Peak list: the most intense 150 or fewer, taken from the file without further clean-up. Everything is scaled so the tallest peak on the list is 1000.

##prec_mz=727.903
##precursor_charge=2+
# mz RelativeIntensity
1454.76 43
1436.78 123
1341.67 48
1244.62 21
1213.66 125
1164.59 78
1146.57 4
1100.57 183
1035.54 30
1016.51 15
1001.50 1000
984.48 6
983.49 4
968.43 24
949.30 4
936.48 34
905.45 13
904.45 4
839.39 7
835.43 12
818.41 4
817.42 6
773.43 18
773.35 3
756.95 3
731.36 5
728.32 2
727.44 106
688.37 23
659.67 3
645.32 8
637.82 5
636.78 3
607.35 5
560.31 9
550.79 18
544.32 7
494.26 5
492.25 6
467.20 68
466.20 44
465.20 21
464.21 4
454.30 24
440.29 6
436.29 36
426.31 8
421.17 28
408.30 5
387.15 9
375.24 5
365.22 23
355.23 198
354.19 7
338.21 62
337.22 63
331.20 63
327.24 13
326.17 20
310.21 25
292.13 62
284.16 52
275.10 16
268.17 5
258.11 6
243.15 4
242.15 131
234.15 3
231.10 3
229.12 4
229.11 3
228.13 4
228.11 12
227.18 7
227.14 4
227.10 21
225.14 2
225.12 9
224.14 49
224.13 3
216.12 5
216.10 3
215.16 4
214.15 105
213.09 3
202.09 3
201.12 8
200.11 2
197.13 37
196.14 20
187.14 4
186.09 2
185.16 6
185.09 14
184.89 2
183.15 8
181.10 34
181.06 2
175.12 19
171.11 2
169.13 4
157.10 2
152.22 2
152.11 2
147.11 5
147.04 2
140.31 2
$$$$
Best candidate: QLIVPSEQGGALSR
P(correct): 0.90
Molecular formula: C62H107N19O21
Monoisotopic mass: 1453.7889 Da
Intensity explained: 66%
Backbone bonds with an ion: 9 of 13
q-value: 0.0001
From protein: AP-3 complex subunit beta-2 (Ap3b2, Q9JME5)
Neutral mass: 1453.791 Da
Order taken from the database: Q1-L2, G9-A11, L12-S13
Fragment matches:
y1 175.12
y3 375.24
y6 560.31
y7 688.37
y8 817.42
y9 904.45
y10 1001.50
y11 1100.57
y11++ 550.79
y12 1213.66
b2 242.15
b3 355.23
b4 454.30
y10-H2O 983.49
y10-NH3 984.48
y10-H2O++ 492.25
b2-H2O 224.14
b2-NH3 225.12
b3-H2O 337.22
b3-NH3 338.21
b4-H2O 436.29
a2 214.15
a3 327.24
a4 426.31
internal PS-CO 157.10
internal VP-CO 169.13
internal PS 185.09
internal QG 186.09
internal VP 197.13
internal LS 201.12
internal LI 227.18
internal EQ 258.11
internal VPS 284.16
internal IVP 310.21
a2 isotope 215.16
b2-H2O isotope 225.14
b2 isotope 243.15

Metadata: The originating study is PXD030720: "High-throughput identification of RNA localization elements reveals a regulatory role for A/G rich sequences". The sample derives from Mus musculus. Desthiobiotinylated in vitro transcribed RNA probes on streptavidin beads incubated with differentiated CAD or N2a cell lysate; eluates TCA-precipitated, microwave-assisted trypsin digestion; nanoAcquity UPLC with Q Exactive, HCD; MaxQuant label-free. Proteolysis: trypsin. MS instrument: Q Exactive HF. Fragment peaks have been charge-reduced to 1+ wherever their charge could be determined.